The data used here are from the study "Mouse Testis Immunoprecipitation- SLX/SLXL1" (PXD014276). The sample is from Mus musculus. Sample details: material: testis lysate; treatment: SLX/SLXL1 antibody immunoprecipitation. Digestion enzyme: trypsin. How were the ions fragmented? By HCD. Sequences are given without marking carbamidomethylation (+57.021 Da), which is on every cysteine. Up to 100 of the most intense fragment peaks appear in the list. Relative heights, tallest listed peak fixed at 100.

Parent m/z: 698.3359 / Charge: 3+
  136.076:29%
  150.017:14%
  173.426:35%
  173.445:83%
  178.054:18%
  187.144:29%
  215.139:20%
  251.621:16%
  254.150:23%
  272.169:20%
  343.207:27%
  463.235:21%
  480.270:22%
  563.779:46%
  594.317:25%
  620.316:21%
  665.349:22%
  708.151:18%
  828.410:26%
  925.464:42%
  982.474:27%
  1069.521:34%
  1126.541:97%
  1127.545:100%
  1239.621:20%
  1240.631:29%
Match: LTGYTCSAIGSGPYANHAPR
How sure: secure
Error: +3.0 ppm; Explained intensity: 79%; Bond coverage: 12 of 19; Protein match: Tektin-5 (Tekt5, G5E8A8); Position in protein: 482-501
Annotation:
1127.55  y11 M+1
1126.54  y11
563.78  y11++
925.46  y8
1069.52  y10
187.14  a2
136.08  imm(Y)
1240.63  y12 M+1
982.47  y9
343.21  y3
828.41  y7
594.32  y5
254.15  b3-H2O
480.27  y4
665.35  y6
620.32  y12++
463.24  y8++
215.14  b2
1239.62  y12
272.17  y2